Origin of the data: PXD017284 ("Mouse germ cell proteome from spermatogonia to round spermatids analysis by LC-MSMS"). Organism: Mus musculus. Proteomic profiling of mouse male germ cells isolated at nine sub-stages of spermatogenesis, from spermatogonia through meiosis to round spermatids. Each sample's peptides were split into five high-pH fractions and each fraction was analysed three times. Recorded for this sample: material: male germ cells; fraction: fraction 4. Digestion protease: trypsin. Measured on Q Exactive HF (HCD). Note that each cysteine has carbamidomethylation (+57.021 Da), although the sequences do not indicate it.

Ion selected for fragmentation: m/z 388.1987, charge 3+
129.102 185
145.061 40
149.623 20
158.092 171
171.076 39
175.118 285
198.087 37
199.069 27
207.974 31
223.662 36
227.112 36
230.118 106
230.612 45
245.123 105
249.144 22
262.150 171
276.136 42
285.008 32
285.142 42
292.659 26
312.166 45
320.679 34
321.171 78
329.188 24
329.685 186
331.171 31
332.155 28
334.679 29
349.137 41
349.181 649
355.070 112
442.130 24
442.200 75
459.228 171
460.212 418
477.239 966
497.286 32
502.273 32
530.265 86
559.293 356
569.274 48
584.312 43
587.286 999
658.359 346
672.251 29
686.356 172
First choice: SGR(me2)GGSGVQSSR
Conf.: very likely, 85%
Also possible: nothing close
Formula: C44H79N19O18 | Mass error: -9.3 ppm | Explained intensity: 82% | From protein: Nuclear RNA export factor 1 (Nxf1, Q99JX7) | Organism: Mus musculus
Annotation: 175.118 = y1 +R; 262.150 = y2 +S; 349.181 = y3 +S; 477.239 = y4 +Q; 145.061 = b2 +SG; 329.188 = b3 +R(me2); 530.265 = b6 +GGS; 587.286 = b7 +G; 686.356 = b8 +V; 158.092 = y1-NH3; 245.123 = y2-NH3; 331.171 = y3-H2O; 332.155 = y3-NH3; 459.228 = y4-H2O; 460.212 = y4-NH3; 230.118 = y4-H2O^2+; 230.612 = y4-NH3^2+; 312.166 = b3-NH3; 569.274 = b7-H2O; 285.142 = b7-H2O^2+; 334.679 = b8-H2O^2+; 502.273 = a6; 559.293 = a7; 658.359 = a8